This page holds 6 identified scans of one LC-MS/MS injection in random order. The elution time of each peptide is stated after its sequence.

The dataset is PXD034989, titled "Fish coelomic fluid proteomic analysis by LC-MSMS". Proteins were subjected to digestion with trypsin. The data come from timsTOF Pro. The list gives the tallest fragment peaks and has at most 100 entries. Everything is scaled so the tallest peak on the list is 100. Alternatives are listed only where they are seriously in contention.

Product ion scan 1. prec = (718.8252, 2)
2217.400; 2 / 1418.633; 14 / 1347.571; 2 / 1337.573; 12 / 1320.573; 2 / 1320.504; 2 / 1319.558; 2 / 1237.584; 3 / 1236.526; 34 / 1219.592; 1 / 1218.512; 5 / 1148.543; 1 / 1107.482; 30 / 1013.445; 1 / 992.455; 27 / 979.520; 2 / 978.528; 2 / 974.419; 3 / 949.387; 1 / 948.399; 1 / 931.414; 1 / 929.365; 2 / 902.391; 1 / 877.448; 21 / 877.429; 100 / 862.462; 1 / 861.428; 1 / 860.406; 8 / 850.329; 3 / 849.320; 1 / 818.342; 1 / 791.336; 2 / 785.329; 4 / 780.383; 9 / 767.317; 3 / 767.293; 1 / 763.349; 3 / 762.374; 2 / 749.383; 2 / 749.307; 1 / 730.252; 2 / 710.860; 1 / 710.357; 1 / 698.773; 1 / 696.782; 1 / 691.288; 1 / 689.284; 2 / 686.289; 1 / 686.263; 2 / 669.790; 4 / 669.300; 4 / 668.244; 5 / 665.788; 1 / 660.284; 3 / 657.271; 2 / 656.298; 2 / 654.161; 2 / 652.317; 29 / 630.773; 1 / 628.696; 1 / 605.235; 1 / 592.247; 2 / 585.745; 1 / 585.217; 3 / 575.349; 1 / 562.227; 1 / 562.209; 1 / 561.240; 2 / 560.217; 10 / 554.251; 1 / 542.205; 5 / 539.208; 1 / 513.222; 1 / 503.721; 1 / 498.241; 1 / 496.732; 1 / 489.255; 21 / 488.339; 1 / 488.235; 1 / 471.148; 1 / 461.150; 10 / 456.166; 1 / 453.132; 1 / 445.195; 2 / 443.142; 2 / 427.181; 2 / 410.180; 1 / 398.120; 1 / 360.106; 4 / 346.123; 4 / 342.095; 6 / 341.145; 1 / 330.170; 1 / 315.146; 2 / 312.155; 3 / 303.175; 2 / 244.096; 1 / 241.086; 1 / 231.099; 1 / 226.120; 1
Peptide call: VTEDDPQYWQR [very strong]
What each peak is: 226.12 (int(PQ)), 231.10 (int(TE)), 303.18 (y2), 312.16 (b3-H2O), 315.15 (int(WQ)), 330.17 (b3), 341.15 (int(DPQ)), 346.12 (int(TED)), 427.18 (b4-H2O), 445.20 (b4), 461.15 (int(TEDD)), 489.26 (y3), 496.73 (y7^2+), 542.21 (b5-H2O), 554.25 (y8^2+), 560.22 (b5), 652.32 (y4), 657.27 (b6), 660.28 (y10-H2O^2+), 669.30 (y10^2+), 763.35 (y5-NH3), 767.32 (b7-H2O), 780.38 (y5), 785.33 (b7), 860.41 (y6-NH3), 877.43 (y6), 948.40 (b8), 992.46 (y7), 1107.48 (y8), 1218.51 (y9-H2O), 1236.53 (y9), 1319.56 (y10-H2O), 1320.57 (y10-H2O isotope), 1337.57 (y10)
tR = 35.2 min

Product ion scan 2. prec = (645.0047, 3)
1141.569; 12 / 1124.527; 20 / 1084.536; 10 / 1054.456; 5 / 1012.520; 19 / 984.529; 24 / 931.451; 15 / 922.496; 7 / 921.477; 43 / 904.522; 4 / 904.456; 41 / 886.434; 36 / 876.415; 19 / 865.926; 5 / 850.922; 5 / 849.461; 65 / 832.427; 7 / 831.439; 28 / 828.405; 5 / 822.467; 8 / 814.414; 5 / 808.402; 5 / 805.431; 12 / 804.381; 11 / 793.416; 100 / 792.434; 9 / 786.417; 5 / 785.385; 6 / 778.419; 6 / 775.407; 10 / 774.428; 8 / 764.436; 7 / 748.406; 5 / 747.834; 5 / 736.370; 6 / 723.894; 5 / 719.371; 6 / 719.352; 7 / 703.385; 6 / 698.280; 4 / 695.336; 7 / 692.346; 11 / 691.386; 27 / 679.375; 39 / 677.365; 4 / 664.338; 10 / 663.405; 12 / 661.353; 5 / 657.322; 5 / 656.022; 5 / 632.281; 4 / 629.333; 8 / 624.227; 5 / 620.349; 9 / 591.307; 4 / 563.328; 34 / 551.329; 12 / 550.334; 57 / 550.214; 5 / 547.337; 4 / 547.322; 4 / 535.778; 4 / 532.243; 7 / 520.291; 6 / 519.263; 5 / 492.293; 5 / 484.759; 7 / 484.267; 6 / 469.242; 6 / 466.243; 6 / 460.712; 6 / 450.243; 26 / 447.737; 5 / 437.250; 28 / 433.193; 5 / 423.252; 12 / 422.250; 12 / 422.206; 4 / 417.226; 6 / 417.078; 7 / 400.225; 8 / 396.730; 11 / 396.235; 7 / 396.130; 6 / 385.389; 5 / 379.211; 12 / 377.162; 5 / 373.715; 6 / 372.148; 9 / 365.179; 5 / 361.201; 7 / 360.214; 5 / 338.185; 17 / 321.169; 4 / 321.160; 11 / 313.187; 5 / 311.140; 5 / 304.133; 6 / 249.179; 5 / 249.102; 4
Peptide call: ALQHIQTGYQNELVYR [very strong]
What each peak is: 313.19 (b3), 321.16 (y2-NH3), 338.19 (y2), 372.15 (int(QNE)), 379.21 (int(LQH)), 422.25 (a4), 437.25 (y3), 450.24 (b4), 492.29 (int(LQHI)), 550.33 (y4), 563.33 (b5), 679.38 (y5), 691.39 (b6), 692.35 (b12^2+), 764.44 (a7), 774.43 (b7-H2O), 775.41 (b7-NH3), 792.43 (b7), 793.42 (y6), 831.44 (b8-H2O), 832.43 (b8-NH3), 849.46 (b8), 865.93 (y14-H2O^2+), 904.46 (y7-NH3), 921.48 (y7), 984.53 (a9), 1012.52 (b9), 1084.54 (y8), 1124.53 (y9-NH3), 1141.57 (y9)
tR = 46.2 min

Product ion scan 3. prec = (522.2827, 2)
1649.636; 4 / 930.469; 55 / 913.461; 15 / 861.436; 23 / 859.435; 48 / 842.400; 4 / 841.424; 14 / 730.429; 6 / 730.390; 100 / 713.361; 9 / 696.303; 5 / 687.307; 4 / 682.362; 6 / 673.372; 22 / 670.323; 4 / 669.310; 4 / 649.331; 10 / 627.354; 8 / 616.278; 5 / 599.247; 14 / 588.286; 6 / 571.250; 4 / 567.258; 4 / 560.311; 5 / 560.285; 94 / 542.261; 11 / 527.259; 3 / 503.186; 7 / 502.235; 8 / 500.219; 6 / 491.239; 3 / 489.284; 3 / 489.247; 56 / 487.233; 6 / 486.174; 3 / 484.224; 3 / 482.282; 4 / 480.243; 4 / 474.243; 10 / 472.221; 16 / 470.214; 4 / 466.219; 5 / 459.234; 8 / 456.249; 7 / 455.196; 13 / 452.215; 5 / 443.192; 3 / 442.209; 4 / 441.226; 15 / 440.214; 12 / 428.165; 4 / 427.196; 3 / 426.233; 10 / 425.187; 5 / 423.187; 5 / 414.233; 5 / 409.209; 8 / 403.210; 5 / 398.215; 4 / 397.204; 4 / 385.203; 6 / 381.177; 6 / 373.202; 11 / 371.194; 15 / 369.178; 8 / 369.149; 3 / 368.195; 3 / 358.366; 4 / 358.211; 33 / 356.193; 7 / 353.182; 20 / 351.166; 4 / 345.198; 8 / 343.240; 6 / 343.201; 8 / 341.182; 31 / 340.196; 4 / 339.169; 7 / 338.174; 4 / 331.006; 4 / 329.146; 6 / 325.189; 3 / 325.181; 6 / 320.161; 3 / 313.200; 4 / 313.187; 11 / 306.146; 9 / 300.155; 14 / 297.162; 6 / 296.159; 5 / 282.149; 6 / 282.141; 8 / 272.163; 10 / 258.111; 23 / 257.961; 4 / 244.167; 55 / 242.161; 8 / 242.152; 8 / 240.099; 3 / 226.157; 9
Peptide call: LAEGLAMNPK [very strong]
What each peak is: 226.16 (y2-H2O), 240.10 (int(AEG-H2O)), 242.15 (int(GLA)), 244.17 (y2), 258.11 (int(AEG)), 296.16 (b3-H2O), 300.16 (int(EGL)), 340.20 (y3-H2O), 341.18 (y3-NH3), 353.18 (b4-H2O), 358.21 (y3), 371.19 (b4), 472.22 (y4-NH3), 489.25 (y4), 560.29 (y5), 673.37 (y6), 713.36 (y7-NH3), 730.39 (y7), 841.42 (y8-H2O), 842.40 (y8-NH3), 859.44 (y8), 913.46 (y9-NH3), 930.47 (y9)
tR = 32.4 min

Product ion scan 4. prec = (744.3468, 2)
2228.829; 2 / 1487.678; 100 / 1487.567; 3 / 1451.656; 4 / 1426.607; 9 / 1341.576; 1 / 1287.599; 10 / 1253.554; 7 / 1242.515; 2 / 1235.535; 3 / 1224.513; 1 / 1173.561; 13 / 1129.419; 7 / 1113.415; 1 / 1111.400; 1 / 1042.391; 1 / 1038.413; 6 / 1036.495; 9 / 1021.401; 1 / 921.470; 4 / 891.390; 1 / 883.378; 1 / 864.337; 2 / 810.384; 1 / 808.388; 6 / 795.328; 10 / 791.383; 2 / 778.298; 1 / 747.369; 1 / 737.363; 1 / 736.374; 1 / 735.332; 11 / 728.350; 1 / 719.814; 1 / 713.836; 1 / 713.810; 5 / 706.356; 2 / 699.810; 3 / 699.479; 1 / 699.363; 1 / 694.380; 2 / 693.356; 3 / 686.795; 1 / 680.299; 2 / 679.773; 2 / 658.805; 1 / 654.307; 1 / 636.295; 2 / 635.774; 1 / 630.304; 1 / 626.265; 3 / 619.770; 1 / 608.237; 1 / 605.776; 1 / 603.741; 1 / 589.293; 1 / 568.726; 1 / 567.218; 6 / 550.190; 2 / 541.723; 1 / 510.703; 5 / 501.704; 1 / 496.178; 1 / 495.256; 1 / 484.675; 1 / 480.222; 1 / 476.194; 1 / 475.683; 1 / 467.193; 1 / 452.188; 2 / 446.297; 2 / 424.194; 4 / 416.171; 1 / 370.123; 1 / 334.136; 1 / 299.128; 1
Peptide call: AENHDLDSC(cam)SLVK [very strong]
What each peak is: 424.19 (a4), 446.30 (y4), 452.19 (b4), 480.22 (int(NHDL)), 496.18 (int(ENHD)), 550.19 (b5-NH3), 567.22 (b5), 680.30 (b6), 693.36 (y6), 735.33 (prec-H2O^2+), 778.30 (b7-NH3), 795.33 (b7), 808.39 (y7), 864.34 (b8-H2O), 921.47 (y8), 1036.50 (y9), 1042.39 (b9), 1111.40 (b10-H2O), 1129.42 (b10), 1173.56 (y10), 1242.52 (b11), 1287.60 (y11), 1341.58 (b12), 1487.68 (prec)
tR = 24.6 min

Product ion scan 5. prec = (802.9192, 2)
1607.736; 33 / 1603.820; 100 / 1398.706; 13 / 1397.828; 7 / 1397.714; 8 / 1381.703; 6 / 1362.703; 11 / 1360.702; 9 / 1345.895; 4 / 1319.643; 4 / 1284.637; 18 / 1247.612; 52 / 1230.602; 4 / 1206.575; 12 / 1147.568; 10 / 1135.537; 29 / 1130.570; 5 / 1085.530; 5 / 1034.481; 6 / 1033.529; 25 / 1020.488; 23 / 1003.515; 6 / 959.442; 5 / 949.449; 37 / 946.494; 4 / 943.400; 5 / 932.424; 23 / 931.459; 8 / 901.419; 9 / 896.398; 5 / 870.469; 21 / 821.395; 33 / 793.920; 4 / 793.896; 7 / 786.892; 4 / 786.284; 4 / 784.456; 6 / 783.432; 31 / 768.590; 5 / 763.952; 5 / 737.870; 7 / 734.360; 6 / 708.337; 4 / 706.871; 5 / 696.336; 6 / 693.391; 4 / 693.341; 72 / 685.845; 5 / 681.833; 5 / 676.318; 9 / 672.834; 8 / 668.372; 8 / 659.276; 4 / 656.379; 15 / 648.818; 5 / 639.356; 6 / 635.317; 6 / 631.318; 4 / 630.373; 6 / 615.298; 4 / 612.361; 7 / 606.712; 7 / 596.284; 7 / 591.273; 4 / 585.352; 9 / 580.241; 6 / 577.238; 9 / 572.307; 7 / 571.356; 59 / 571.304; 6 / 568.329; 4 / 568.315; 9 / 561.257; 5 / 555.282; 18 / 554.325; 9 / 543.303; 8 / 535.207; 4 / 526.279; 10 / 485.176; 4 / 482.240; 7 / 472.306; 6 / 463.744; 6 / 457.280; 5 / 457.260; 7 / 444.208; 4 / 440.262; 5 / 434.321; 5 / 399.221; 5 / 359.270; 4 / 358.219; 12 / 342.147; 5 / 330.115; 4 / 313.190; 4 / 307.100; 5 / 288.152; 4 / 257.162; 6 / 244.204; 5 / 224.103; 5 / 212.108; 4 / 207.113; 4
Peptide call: IMILNAQQPNGMFK [very strong]
What each peak is: 358.22 (b3), 482.24 (y4), 568.32 (b5-NH3), 585.35 (b5), 596.28 (y5), 639.36 (b6-NH3), 656.38 (b6), 676.32 (y6-NH3), 693.34 (y6), 737.87 (y13-NH3^2+), 793.92 (prec-H2O^2+), 821.40 (y7), 932.42 (y8-NH3), 949.45 (y8), 1020.49 (y9), 1230.60 (y11-NH3), 1247.61 (y11), 1360.70 (y12)
tR = 68.7 min

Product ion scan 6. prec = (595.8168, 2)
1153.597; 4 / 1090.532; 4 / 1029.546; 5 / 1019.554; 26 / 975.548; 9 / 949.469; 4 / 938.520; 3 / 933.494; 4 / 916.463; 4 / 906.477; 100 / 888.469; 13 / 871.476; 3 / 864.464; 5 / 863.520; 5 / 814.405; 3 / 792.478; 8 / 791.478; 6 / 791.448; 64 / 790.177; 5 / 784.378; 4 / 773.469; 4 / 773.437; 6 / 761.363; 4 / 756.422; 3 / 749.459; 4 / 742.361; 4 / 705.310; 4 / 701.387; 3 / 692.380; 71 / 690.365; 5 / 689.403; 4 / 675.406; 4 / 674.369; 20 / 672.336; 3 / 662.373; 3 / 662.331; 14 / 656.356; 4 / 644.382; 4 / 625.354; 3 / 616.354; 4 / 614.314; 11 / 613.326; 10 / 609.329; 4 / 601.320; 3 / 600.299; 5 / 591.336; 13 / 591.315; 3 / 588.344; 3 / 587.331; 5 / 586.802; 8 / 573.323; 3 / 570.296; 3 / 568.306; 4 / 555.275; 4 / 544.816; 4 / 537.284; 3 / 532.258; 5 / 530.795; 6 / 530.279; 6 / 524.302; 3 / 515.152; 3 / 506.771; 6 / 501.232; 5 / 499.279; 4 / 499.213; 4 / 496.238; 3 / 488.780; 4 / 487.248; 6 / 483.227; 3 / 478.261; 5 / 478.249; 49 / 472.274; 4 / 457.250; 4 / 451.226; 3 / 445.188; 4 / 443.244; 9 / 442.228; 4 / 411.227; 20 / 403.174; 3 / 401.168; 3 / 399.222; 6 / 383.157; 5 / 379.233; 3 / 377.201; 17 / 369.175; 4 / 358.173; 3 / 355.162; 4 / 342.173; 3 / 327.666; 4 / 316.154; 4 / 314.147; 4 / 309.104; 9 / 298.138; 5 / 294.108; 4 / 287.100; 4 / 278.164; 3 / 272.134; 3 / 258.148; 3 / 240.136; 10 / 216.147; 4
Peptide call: GNIDVTLTTEK [very strong]
What each peak is: 258.15 (y2-H2O), 377.20 (y3), 383.16 (b4-NH3), 442.23 (int(NIDV)), 478.25 (y4), 573.32 (y5-H2O), 586.80 (prec-H2O^2+), 591.34 (y5), 600.30 (b6), 674.37 (y6-H2O), 692.38 (y6), 773.44 (y7-H2O), 791.45 (y7), 888.47 (y8-H2O), 906.48 (y8), 1019.55 (y9)
tR = 37.0 min